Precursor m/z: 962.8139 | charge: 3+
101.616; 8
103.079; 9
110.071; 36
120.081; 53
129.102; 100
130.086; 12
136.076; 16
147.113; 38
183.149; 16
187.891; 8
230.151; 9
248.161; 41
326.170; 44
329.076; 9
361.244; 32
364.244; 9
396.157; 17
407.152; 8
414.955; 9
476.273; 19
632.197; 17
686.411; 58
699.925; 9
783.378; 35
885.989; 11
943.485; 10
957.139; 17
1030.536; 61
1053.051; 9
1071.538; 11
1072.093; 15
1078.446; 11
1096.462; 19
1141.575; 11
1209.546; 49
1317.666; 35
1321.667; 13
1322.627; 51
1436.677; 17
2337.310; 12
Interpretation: C[+39.9949]EFDPLHTLLLKDYQSQEPLDLTK (moderate)
Peak labels:
m/z 110.07: Imm-H
m/z 120.08: Imm-F
m/z 129.10: y1-H2O
m/z 130.09: y1-NH3
m/z 136.08: Imm-Y
m/z 147.11: y1
m/z 230.15: y2-H2O
m/z 248.16: y2
m/z 326.17: internal DPL
m/z 361.24: y3
m/z 407.15: internal DYQ
m/z 476.27: y4
m/z 632.20: b5
m/z 686.41: y6
m/z 783.38: b13++
m/z 957.14: p-NH3+++
m/z 1030.54: y9
m/z 1078.45: b9-H2O
m/z 1096.46: b9
m/z 1141.58: y10-NH3
m/z 1209.55: b10
m/z 1321.67: y11
m/z 1322.63: b11
m/z 1436.68: y12

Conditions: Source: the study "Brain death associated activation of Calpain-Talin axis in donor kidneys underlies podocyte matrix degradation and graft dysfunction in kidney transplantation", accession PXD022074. Sample source (organism): Homo sapiens. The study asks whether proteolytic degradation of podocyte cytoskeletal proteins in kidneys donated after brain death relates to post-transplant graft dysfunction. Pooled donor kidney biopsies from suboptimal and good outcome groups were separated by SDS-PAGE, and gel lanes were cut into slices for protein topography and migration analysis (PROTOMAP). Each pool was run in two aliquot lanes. Recorded for this sample: run type: fraction series; material: kidney cortex biopsy, pooled; fraction: gel slice 06. Enzyme used for proteolysis: trypsin. Spectrometer: Q Exactive HF.